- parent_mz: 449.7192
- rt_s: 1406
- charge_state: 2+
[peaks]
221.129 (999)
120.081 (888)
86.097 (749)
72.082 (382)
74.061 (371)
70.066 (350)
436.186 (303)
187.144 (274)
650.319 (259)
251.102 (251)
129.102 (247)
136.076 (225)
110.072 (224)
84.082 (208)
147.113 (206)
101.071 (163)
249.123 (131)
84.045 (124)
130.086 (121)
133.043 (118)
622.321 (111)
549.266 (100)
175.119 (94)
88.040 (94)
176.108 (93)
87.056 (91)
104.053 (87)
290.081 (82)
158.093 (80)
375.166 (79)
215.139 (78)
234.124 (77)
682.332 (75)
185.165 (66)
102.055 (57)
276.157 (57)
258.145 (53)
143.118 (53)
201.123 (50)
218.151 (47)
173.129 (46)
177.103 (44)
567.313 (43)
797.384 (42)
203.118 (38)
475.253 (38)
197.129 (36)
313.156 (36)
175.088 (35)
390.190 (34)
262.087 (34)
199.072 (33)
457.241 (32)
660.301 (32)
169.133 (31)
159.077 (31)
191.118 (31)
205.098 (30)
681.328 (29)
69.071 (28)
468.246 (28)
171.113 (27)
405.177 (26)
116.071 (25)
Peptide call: TFTIC[Carbamidomethyl]EK (0.90)
Modifications: carbamidomethylation on C5; Chemical formula: C39H63N9O13S; Precursor error: -3.1 ppm; Explained intensity: 62%; Backbone bonds with an ion: 6 of 6; Residues the ladder does not order: none
What each peak is:
74.061 → a(1)
84.045 → E-H2O immonium
84.082 → K-NH3 immonium
86.097 → L/I immonium
102.055 → E immonium
120.081 → F immonium
129.102 → y(1)-H2O
130.086 → y(1)-NH3
133.043 → C(cam) immonium
147.113 → y(1)
187.144 → internal-TI-CO
197.129 → internal-TI-H2O
215.139 → internal-TI
221.129 → a(2)
249.123 → b(2)
258.145 → y(2)-H2O
262.087 → internal-C[Carbamidomethyl]E-CO
276.157 → y(2)
290.081 → internal-C[Carbamidomethyl]E
390.190 → y(6)-H2O++
436.186 → y(3)
549.266 → y(4)
650.319 → y(5)
797.384 → y(6)

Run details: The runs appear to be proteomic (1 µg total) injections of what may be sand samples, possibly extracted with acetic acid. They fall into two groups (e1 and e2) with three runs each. Cleavage enzyme: trypsin. For these spectra the fragmentation method was HCD.